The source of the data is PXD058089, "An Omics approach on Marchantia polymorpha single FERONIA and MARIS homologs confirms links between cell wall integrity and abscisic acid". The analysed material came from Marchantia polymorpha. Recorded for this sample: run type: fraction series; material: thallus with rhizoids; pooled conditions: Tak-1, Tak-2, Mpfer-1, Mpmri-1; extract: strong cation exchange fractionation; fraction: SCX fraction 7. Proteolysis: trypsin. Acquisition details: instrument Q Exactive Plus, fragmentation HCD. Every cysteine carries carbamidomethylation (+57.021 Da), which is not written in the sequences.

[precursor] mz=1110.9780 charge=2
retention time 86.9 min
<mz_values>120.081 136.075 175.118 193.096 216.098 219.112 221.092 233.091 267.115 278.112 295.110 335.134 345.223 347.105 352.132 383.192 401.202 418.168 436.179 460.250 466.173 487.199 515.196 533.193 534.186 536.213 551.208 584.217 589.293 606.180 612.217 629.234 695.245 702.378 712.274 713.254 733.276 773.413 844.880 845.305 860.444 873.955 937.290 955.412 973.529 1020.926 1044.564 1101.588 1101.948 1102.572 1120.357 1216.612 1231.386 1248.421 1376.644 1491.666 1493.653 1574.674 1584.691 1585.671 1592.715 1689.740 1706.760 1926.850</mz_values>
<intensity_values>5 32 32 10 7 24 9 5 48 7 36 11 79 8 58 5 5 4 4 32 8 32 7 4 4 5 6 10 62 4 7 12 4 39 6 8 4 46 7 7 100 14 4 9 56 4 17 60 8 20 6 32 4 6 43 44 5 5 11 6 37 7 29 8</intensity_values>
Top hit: YMGYNTDCDGALSAIEDGLR [almost certain, 99%]
PTMs: only the fixed ones | Molecular formula: C92H141N25O35S2 | Theoretical neutral mass: 2219.9463 Da | Backbone bonds with an ion: 17 of 19 | Observed mass: 2219.941 Da
Ions assigned:
mz,ion
136.075,imm. Y
175.118,y1
193.096,internal GY-CO
216.098,internal NT
221.092,internal GY
267.115,a2
278.112,internal YN
295.110,b2
335.134,internal GYN
345.223,y3
352.132,b3
401.202,internal SAIE
436.179,internal GYNT
460.250,y4
466.173,internal MGYN
487.199,a4
515.196,b4
589.293,y5
612.217,b5-NH3
629.234,b5
702.378,y6
712.274,b6-H2O
713.254,b6-NH3
773.413,y7
844.880,y16-H2O(2+)
845.305,b7
860.444,y8
955.412,y18-NH3(2+)
973.529,y9
1020.926,y19-NH3(2+)
1044.564,y10
1101.588,y11
1216.612,y12
1248.421,b11
1376.644,y13
1491.666,y14
1592.715,y15
1689.740,y16-NH3
1706.760,y16
1926.850,y18